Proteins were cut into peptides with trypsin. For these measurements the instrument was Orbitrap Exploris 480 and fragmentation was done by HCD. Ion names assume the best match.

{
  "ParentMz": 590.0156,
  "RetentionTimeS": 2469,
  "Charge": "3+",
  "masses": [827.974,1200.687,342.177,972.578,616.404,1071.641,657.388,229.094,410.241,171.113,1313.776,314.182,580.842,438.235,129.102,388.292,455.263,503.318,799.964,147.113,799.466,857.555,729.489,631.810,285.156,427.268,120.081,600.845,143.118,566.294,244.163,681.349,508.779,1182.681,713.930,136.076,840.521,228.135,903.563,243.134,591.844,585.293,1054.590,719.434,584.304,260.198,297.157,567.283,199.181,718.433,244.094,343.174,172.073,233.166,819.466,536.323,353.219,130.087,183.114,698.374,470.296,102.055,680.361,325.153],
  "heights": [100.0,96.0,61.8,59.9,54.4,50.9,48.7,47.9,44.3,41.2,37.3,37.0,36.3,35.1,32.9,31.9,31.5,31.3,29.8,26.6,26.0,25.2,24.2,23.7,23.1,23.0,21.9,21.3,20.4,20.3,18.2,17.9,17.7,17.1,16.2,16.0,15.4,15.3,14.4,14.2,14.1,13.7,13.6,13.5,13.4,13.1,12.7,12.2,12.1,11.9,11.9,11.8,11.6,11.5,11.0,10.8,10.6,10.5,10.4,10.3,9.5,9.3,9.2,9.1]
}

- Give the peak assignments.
  y1 +K 147.113, y2 +I 260.198, y3 +K 388.292, y4 +D 503.318, y5 +L 616.404, y6 +I 729.489, y7 +Q 857.555, y8 +D 972.578, y9 +V 1071.641, y9²⁺ 536.323, y10 +E 1200.687, y10²⁺ 600.845, y11 +I 1313.776, y11²⁺ 657.388, y12²⁺ +L 713.930, y14²⁺ +GN 799.466, y15²⁺ +G 827.974, b2 +LG 171.113, b3 +G 228.135, b4 +N 342.177, b5 +L 455.263, y1-H2O 129.102, y1-NH3 130.087, y7-NH3 840.521, y10-H2O 1182.681, y10-H2O²⁺ 591.844, y15-NH3²⁺ 819.466, b4-NH3 325.153, b5-NH3 438.235, b7-NH3 680.361, a2 143.118, a4 314.182, a5 427.268, internal GN 172.073, internal GGN 229.094, internal IE 243.134, internal DQ 244.094, internal GNL 285.156, internal ILDK 470.296, immonium E 102.055, y14²⁺+i 799.964

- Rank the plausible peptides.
  LGGNLIEVDQILDKIK - 99%

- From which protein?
  2-oxoisovalerate oxidoreductase subunit beta (vorB, Q6LXS6, Methanococcus maripaludis), residues 330 to 345.

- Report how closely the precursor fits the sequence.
  Taking 590.0120 as the calculated m/z, the error equals +6.1 ppm.

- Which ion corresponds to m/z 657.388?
  The peak at m/z 657.388 is y11²⁺: the last 11 residues (IEVDQILDKIK), charge 2+.

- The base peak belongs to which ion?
  m/z 827.974 is y15²⁺: the last 15 residues (GGNLIEVDQILDKIK), charge 2+.